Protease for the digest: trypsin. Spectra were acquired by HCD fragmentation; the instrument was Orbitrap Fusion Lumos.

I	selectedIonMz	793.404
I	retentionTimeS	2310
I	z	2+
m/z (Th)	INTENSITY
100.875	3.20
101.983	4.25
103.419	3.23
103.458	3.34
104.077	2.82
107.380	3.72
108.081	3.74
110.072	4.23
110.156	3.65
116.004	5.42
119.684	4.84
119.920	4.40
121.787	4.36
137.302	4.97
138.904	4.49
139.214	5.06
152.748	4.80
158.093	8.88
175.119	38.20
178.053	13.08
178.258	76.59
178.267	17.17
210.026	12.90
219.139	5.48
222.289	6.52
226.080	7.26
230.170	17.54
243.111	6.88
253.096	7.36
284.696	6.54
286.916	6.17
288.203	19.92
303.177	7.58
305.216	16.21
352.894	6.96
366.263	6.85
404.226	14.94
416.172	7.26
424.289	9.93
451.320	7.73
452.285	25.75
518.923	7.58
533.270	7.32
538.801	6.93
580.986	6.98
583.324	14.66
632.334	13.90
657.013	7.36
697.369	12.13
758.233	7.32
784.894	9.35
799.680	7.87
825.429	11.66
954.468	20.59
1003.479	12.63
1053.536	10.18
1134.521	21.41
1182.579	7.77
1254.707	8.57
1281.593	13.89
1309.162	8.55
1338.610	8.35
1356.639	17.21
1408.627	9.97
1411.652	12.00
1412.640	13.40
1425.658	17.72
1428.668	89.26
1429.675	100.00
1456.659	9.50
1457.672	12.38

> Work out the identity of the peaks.
- y1, 175.119
- y2, 303.177
- y3, 404.226
- y4, 533.270
- y5, 632.334
- y8, 1003.479
- y9, 1134.521
- b1, 452.285
- b2, 583.324
- b3, 697.369
- b4, 825.429
- b5, 954.468
- b6, 1053.536
- b7, 1182.579
- y1-NH3, 158.093
- a1, 424.289
- precursor-NH3++, 784.894
- whole tag, 305.216

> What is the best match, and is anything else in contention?
- [TMTpro]-FMNQEVETQR (very high)

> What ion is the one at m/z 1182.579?
The m/z 1182.579 peak is b7, meaning the first 7 residues (FMNQEVE), charge 1+.

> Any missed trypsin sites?
None were missed.

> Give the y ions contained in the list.
y1, y2, y3, y4, y5, y8 and y9.